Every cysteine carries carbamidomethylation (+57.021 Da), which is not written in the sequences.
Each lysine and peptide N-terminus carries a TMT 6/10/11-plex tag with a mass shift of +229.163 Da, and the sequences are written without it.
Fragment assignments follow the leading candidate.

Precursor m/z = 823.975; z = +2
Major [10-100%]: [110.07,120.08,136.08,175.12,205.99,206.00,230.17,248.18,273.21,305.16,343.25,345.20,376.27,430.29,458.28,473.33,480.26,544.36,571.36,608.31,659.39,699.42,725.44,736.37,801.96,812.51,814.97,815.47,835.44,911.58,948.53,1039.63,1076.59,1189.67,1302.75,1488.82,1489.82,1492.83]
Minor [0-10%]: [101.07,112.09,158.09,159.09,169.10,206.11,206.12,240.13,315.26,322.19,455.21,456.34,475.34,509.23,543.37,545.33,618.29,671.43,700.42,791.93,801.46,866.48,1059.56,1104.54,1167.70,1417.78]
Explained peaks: 175.12 is y_1 +R; 322.19 is y_2 +F; 480.26 is y_4 +GT; 608.31 is y_5 +Q; 736.37 is y_6 +Q; 835.44 is y_7 +V; 948.53 is y_8 +I; 1076.59 is y_9 +Q; 1189.67 is y_10 +L; 1302.75 is y_11 +L; 345.20 is b_1 +D; 458.28 is b_2 +L; 571.36 is b_3 +L; 699.42 is b_4 +Q; 812.51 is b_5 +I; 911.58 is b_6 +V; 1039.63 is b_7 +Q; 1167.70 is b_8 +Q; 158.09 is y_1-NH3; 305.16 is y_2-NH3; 1059.56 is y_9-NH3; 430.29 is a_2; 543.37 is a_3; 671.43 is a_4; 814.97 is precursor-H2O²⁺; 815.47 is precursor-NH3²⁺; 101.07 is imm(Q); 112.09 is imm(R-NH3); 120.08 is imm(F); 230.17 is tag ion
Interpretation: DLLQIVQQGTFR [confident]
Explained intensity: 65% | Bond coverage: 10 of 11 | Precursor neutral mass: 1645.935 Da | Order taken from the database: G9-T10

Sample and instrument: The sample was obtained from Oceanidesulfovibrio marinus. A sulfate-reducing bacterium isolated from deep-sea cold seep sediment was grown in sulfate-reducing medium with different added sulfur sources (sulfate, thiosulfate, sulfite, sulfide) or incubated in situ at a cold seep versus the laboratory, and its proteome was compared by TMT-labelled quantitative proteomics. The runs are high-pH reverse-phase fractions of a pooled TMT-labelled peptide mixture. Recorded for this sample: run type: fraction series; strain: CS1; material: cells. The enzyme used for digestion was trypsin. Which instrument and fragmentation? Q Exactive Plus and HCD.